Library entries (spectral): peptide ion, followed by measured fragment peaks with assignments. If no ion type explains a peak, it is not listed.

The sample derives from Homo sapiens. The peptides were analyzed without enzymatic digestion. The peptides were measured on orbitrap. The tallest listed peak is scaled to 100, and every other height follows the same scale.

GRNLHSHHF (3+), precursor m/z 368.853
86.097 / 7.9% <imm(L/I)>
110.072 / 100.0% <imm(H)>
120.081 / 48.4% <imm(F)>
156.077 / 8.7% <b3-NH3++>
166.087 / 13.0% <y1>
197.104 / 4.7% <b2-NH3>
214.130 / 2.4% <b2>
225.099 / 4.0% <internal HS>
247.131 / 1.2% <internal HH-CO>
275.126 / 2.3% <internal HH>
285.135 / 4.5% <y2-H2O>
300.179 / 1.8% <a3>
303.146 / 20.0% <y2>
324.173 / 1.3% <b6-H2O++>
328.174 / 12.1% <b3>
332.652 / 1.4% <y5++>
344.147 / 5.4% <internal HSH-H2O>
362.158 / 4.3% <internal HSH>
413.263 / 10.6% <a4>
441.258 / 12.8% <b4>
527.239 / 6.5% <y4>
550.322 / 45.8% <a5>
578.319 / 15.2% <b5>
637.356 / 3.0% <a6>
647.342 / 4.6% <b6-H2O>
665.350 / 12.0% <b6>
774.412 / 31.8% <a7>
784.398 / 9.0% <b7-H2O>
802.409 / 26.9% <b7>
911.472 / 23.2% <a8>
939.467 / 10.0% <b8>
Assignment confidence: confident

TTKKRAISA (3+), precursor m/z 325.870
74.061 / 78.1% <a1>
86.097 / 76.6% <imm(L/I)>
90.055 / 83.2% <y1>
157.097 / 13.3% <b3-H2O++>
159.077 / 17.8% <y2-H2O>
175.108 / 28.1% <a2>
177.087 / 35.6% <y2>
203.103 / 17.3% <b2>
400.260 / 14.6% <b7++>
434.771 / 21.6% <b8-H2O++>
645.403 / 15.6% <y6>
773.501 / 38.5% <y7>
874.544 / 100.0% <y8>
886.546 / 65.4% <b8>
Assignment confidence: confident

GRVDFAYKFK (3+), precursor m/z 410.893
120.081 / 86.8% <imm(F)>
129.103 / 82.8% <y1-H2O>
130.087 / 10.3% <y1-NH3>
136.076 / 44.7% <imm(Y)>
147.113 / 12.3% <y1>
187.108 / 7.3% <internal VD-CO>
197.104 / 6.3% <b2-NH3>
207.113 / 1.3% <internal AY-CO>
214.130 / 8.4% <b2>
215.103 / 1.7% <internal VD>
235.108 / 1.6% <internal AY>
276.172 / 9.9% <y2-H2O>
277.156 / 1.5% <y2-NH3>
292.166 / 9.5% <internal YK>
294.181 / 34.7% <y2>
404.265 / 2.8% <y3-H2O>
422.277 / 13.4% <y3>
428.226 / 100.0% <b4>
439.234 / 6.7% <internal YKF>
510.273 / 3.0% <internal FAYK>
542.784 / 1.7% <b9++>
547.301 / 38.4% <a5>
575.295 / 60.5% <b5>
585.341 / 43.7% <y4>
618.338 / 4.3% <a6>
646.332 / 27.4% <b6>
656.378 / 12.7% <y5>
781.400 / 4.3% <a7>
809.397 / 4.3% <b7>
1230.665 / 30.3% <p>
Assignment confidence: confident